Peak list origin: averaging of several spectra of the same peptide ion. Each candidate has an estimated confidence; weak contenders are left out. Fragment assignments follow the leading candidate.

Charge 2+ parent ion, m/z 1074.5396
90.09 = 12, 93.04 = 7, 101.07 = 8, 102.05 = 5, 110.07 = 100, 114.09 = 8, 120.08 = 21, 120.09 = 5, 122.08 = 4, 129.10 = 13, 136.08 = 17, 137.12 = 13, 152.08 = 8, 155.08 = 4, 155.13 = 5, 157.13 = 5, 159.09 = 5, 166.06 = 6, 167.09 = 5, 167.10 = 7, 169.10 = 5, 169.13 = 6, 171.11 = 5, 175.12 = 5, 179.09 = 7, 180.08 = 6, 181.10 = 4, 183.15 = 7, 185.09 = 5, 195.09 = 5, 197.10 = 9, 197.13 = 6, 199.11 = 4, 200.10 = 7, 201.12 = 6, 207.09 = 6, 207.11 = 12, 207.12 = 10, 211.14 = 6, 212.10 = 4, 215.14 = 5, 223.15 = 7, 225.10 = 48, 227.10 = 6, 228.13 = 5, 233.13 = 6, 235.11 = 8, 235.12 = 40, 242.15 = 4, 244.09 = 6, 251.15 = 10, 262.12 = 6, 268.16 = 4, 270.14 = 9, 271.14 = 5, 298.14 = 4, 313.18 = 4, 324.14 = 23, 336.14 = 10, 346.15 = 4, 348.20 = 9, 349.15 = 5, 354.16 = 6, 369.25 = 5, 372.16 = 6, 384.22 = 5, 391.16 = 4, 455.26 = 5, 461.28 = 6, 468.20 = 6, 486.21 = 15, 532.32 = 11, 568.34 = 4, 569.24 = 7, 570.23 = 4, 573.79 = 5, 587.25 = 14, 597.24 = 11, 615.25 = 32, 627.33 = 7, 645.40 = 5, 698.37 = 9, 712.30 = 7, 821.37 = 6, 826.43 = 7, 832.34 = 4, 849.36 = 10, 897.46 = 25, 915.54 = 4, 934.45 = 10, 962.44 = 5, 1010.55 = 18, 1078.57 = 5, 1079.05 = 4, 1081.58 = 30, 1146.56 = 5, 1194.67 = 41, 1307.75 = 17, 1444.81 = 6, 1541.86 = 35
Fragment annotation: b2 at 225.10; b3 at 372.16; b4 at 486.21; b5 at 615.25; b6 at 712.30; b7 at 849.36; b8 at 962.44; b10 at 1146.56; b10++ at 573.79; b2-H2O at 207.09; b3-H2O at 354.16; b4-H2O at 468.20; b5-H2O at 597.24; b7-NH3 at 832.34; a2 at 197.10; a5 at 587.25; a7 at 821.37; a8 at 934.45; internal PHI at 348.20; internal SFN at 349.15; internal LAIA at 369.25; internal FNE at 391.16; internal PHIL at 461.28; internal PHILA at 532.32; internal PHILAI at 645.40; Imm-E at 102.05; Imm-H at 110.07; Imm-F at 120.08
Peptide: HSFNEPHILAIAQ[+0.9840]AIAEER[+0.9840], good, 90%
Modified residues: deamidation on Q13 and citrullination on R19 | Chemical formula: C95H146N26O31 | Theoretical neutral mass: 2147.0647 Da | Bonds covered: 8 of 18 | Protein: Phosphoglucomutase (pgm, P36938) | Location: 54-72

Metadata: The biological source of the sample is Escherichia coli. Fragmentation method: HCD.